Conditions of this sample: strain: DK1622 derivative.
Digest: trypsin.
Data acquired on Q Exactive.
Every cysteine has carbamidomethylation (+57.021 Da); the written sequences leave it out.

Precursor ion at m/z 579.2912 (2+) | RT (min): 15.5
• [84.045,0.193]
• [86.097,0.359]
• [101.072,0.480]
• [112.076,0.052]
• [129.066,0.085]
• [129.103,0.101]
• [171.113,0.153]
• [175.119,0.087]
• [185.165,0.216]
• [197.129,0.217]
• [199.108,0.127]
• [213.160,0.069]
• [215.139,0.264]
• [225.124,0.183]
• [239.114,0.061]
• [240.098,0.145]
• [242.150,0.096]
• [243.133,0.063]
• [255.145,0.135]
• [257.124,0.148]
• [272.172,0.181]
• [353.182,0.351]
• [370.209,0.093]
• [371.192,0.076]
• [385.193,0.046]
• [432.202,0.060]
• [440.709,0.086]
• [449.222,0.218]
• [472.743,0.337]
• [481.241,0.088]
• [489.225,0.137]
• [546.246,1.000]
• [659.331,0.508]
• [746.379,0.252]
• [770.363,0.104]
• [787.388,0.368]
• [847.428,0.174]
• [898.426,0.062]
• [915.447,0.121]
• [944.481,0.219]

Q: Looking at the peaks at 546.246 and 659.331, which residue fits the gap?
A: They sit 113.085 apart, and that matches leucine or isoleucine (L/I) (residue mass 113.084).

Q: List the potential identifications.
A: ELQQLGGCPR
Confidence: confident
Other possibilities: none in contention

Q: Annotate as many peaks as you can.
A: 546.246 is y5 | 659.331 is y6 | 101.072 is imm(Q) | 787.388 is y7 | 86.097 is imm(L/I) | 353.182 is b3-H2O | 215.139 is a2 | 84.045 is imm(E-H2O) | 225.124 is b2-H2O | 272.172 is y2 | 171.113 is int. LG | 257.124 is int. QQ | 489.225 is y4 | 255.145 is y2-NH3 | 915.447 is y8 | 770.363 is y7-NH3 | 242.150 is int. LQ | 370.209 is int. LQQ | 481.241 is b4-H2O | 175.119 is y1 | 371.192 is b3 | 243.133 is b2 | 898.426 is y8-NH3 | 432.202 is y3

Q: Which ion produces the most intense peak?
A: Ion: y5. m/z: 546.246. Corresponds to the last 5 residues (GGCPR), charge 1+.

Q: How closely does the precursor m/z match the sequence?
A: The theoretical m/z is 579.2902, which gives an error of +1.7 ppm.

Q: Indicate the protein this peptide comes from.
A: Uncharacterized protein (MXAN_4289, Q1D4F9), residues 343 to 352.

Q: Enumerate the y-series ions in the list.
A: y1, y2, y3, y4, y5, y6, y7 and y8.